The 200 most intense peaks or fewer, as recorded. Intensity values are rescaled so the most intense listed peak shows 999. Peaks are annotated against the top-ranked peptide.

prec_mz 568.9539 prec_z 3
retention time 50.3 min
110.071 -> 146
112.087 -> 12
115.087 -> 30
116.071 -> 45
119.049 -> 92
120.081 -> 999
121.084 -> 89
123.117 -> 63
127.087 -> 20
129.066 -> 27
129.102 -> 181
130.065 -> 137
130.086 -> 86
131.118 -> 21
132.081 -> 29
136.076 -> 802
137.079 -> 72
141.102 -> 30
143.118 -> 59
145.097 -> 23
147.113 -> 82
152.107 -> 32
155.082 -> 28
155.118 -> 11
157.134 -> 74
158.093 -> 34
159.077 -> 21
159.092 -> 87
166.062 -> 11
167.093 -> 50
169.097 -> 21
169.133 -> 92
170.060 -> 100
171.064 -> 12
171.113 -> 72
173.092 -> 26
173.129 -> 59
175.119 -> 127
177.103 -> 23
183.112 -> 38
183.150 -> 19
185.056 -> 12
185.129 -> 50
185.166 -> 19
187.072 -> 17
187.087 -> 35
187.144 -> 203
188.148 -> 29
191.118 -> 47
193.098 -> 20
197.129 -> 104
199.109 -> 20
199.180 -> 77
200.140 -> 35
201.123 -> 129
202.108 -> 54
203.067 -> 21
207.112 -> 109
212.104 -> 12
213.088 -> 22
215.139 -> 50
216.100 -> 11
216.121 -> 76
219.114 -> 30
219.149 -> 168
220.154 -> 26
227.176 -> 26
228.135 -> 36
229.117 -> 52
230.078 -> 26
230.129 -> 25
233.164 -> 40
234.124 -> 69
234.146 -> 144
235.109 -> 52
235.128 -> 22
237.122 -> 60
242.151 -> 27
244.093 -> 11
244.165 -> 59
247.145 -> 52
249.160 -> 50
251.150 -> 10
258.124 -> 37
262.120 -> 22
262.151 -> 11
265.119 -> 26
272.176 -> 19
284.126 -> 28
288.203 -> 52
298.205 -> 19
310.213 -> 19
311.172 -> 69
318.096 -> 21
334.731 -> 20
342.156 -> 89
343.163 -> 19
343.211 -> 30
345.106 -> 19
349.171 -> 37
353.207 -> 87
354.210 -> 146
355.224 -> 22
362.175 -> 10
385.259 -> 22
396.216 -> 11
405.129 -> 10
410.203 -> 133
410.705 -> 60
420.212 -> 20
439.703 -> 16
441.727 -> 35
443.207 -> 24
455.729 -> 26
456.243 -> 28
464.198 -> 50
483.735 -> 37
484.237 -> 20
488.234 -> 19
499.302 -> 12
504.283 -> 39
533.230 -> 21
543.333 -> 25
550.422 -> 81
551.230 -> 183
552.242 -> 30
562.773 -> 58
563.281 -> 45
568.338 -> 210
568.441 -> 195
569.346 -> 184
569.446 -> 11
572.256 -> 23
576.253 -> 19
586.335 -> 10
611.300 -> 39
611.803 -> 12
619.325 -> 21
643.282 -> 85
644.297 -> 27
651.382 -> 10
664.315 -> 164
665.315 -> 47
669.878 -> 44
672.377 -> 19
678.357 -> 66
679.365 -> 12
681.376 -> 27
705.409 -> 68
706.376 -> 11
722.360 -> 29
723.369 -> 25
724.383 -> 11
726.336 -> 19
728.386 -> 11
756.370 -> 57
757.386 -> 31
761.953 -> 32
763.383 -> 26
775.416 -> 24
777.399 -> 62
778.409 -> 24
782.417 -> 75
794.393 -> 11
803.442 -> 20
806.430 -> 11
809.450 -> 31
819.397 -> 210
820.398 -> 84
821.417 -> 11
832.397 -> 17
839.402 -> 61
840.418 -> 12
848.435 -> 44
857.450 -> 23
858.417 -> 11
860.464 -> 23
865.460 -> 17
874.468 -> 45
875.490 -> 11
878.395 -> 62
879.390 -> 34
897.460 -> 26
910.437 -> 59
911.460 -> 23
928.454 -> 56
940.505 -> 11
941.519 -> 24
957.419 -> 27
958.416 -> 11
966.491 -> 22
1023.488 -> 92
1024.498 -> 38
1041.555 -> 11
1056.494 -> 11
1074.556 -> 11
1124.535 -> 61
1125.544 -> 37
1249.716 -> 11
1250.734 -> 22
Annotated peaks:
147.113 → y1
234.146 → y2
349.171 → y3
464.198 → y4
551.230 → y5
664.315 → y6
777.399 → y7
848.435 → y8
342.156 → b2
443.207 → b3
643.282 → b5
756.370 → b6
928.454 → b8
129.102 → y1-18
130.086 → y1-17
839.402 → b7-18
910.437 → b8-18
455.729 → b8-18^2+
177.103 → a1
563.281 → p-17^3+
318.096 → int. SDD
110.071 → H immonium
120.081 → F immonium
121.084 → F immonium 13C
665.315 → y6 13C
Putative peptide: [Carbamidomethyl]-FHTEALTALLSDDSK (55%) or FH[Carbamidomethyl]TEALTALLSDDSK (20%)
The peaks do not settle the modification site.
Measured neutral mass: 1703.840 Da

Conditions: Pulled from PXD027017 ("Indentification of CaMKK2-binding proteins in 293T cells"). Sample organism: Homo sapiens. Sample details: strain: HEK293T; material: cells; genotype: Flag empty vector; treatment: pull-down control (Flag empty vector); extract: anti-Flag immunoprecipitate. Proteins were digested with trypsin. These are HCD spectra acquired on Q Exactive.